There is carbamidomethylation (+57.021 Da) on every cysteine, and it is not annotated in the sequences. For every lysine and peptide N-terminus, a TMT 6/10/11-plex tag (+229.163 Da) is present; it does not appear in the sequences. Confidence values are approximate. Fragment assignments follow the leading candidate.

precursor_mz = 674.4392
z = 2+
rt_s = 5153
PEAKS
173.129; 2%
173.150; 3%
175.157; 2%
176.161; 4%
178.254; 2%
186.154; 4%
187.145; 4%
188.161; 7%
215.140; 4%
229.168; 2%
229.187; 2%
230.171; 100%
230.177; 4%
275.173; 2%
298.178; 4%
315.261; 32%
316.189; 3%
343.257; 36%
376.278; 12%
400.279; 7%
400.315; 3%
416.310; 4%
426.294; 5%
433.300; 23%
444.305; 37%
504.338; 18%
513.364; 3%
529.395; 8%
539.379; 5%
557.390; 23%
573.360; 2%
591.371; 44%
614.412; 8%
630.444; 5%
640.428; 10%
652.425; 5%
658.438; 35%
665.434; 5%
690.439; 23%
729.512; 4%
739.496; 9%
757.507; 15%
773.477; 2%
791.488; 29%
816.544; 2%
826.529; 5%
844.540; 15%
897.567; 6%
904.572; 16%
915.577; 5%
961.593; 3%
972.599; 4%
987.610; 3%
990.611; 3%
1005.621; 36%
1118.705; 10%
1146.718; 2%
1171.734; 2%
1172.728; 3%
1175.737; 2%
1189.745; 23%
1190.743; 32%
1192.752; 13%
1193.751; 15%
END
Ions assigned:
376.278: y1
433.300: y2
504.338: y3
591.371: y4
690.439: y5
791.488: y6
904.572: y7
1005.621: y8
343.257: b1
444.305: b2
557.390: b3
658.438: b4
757.507: b5
844.540: b6
915.577: b7
972.599: b8
573.360: y4-H2O
773.477: y6-H2O
987.610: y8-H2O
426.294: b2-H2O
539.379: b3-H2O
640.428: b4-H2O
739.496: b5-H2O
826.529: b6-H2O
897.567: b7-H2O
315.261: a1
416.310: a2
529.395: a3
630.444: a4
729.512: a5
816.544: a6
665.434: p-H2O^2
187.145: internal TL-CO
215.140: internal TL
298.178: internal TLT-H2O
316.189: internal TLT
230.171: tag ion
Rank 1: ITLTVSAGK
Estimated confidence: near certain, 99%
Elemental formula: C55[13C]8H112N12[15N]2O17; Precursor error: +7.4 ppm; Bonds covered: 8 of 8; Source protein: non-specific serine/threonine protein kinase (Dhaf_3844, B8FS72); Location: 480-488; Observed mass: 1346.864 Da

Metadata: The material is from Desulfitobacterium hafniense DCB-2. Sample conditions: strain: DCB-2; material: cells; extract: OFF-Gel peptide fraction; fraction: 12. Peptides were produced with trypsin as the protease. Instrument and fragmentation method: Orbitrap Fusion Lumos, HCD.